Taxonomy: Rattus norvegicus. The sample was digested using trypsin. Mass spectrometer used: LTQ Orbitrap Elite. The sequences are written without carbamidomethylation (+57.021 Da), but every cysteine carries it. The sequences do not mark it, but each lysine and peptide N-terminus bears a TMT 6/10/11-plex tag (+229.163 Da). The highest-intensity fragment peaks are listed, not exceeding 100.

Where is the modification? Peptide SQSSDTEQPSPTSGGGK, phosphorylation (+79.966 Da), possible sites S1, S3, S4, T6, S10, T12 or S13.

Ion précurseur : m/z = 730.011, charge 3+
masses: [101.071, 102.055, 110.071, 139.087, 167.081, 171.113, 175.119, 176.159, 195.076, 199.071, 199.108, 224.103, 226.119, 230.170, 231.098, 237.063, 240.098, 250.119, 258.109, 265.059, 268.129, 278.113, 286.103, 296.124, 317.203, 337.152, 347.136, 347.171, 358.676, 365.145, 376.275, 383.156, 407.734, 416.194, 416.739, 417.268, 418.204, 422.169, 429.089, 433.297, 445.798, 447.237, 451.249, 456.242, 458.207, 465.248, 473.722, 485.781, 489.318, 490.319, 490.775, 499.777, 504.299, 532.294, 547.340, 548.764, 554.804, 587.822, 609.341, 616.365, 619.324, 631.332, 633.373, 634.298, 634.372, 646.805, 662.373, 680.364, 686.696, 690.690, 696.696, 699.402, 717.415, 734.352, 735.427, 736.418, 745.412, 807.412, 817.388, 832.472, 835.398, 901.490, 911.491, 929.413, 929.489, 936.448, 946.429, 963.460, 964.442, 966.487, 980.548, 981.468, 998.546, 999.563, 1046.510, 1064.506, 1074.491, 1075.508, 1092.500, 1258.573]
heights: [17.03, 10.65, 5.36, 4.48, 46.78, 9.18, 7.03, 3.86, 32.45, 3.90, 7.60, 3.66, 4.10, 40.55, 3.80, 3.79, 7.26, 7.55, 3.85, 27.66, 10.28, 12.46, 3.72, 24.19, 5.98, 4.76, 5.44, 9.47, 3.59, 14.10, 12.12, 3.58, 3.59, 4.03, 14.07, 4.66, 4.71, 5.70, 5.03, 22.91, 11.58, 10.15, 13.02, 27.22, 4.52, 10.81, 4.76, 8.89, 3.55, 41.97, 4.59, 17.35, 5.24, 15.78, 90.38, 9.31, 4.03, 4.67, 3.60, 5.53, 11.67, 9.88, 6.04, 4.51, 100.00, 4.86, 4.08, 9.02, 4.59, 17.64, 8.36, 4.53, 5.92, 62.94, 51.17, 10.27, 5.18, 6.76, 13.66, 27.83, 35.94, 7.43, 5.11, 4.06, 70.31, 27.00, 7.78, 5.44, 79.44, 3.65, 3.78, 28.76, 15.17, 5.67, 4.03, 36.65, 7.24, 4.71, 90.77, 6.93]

Evidence: y7^2+ at 416.739 and y7 at 832.472. Fits S10. Does not fit T12. Evidence: y7^2+ at 416.739, y5 at 634.372 and y7 at 832.472. Fits S10. Does not fit S13. The ion evidence from b6 at 835.398, b7 at 964.442 and b8 at 1092.500 matches a modified S10 and not a modification on T6. Site assignment: S10 (SQSSDTEQPS(+79.97)PTSGGGK).

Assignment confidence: 99%
Fragment ions: 101.071 = immonium Q; 102.055 = immonium E; 171.113 = internal-PT-28; 199.108 = internal-PT; 226.119 = internal-QP; 230.170 = intact tag; 231.098 = internal-TE; 237.063 = internal-PS(+79.97)-28; 240.098 = internal-EQ-18; 258.109 = internal-EQ; 265.059 = internal-PS(+79.97); 317.203 = b1; 376.275 = y1; 407.734 = y7-18^2+; 416.739 = y7^2+; 417.268 = a2; 433.297 = y2; 451.249 = y8-98^2+; 490.319 = y3; 499.777 = y9-98^2+; 504.299 = a3; 532.294 = b3; 547.340 = y4; 548.764 = y9^2+; 616.365 = y5-18; 619.324 = b4; 634.372 = y5; 717.415 = y6-18; 734.352 = b5; 817.388 = b6-18; 832.472 = y7; 835.398 = b6; 901.490 = y8-98; 936.448 = a7; 946.429 = b7-18; 964.442 = b7; 981.468 = y8-18; 998.546 = y9-98; 1064.506 = a8; 1074.491 = b8-18; 1092.500 = b8; 1258.573 = b10-98